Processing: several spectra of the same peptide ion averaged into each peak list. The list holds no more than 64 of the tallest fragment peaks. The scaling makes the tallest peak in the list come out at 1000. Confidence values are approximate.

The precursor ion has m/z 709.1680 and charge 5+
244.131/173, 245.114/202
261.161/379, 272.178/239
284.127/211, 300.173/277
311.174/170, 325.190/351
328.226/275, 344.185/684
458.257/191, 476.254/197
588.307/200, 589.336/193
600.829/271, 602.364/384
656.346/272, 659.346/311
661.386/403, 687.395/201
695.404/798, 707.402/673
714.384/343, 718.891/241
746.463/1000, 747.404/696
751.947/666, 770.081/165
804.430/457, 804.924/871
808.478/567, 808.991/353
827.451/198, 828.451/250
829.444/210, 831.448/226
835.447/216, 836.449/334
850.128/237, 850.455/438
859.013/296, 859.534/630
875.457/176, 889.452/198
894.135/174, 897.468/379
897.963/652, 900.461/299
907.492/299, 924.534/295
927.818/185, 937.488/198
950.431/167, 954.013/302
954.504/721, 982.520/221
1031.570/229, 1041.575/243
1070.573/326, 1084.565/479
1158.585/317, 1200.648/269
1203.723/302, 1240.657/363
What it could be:
* FLNTLYTM[Oxidation]GPSPEPNM[Oxidation]TILWSEKLPLNFKK - more likely than not
* FLNTLYTM[Oxidation]GP[Oxidation]SPEPNMTILWSEKLPLNFKK - less likely
* FLNTLYTM[Oxidation]GPSP[Oxidation]EPNMTILWSEKLPLNFKK - less likely
* FLNTLYTM[Oxidation]GPSPEP[Oxidation]NMTILWSEKLPLNFKK - less likely
Protein's organism: Escherichia coli
Peak assignments, assuming the first:
mz,ion
261.161,b(2)
325.190,internal-PLN
328.226,internal-TIL
476.254,b(4)
589.336,b(5)
602.364,y(10)++
695.404,y(11)++
746.463,y(6)
751.947,y(12)++
835.447,b(7)-H2O
859.013,y(14)++
1203.723,y(10)

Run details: The sample is from Escherichia coli. MS/MS fragmentation: HCD.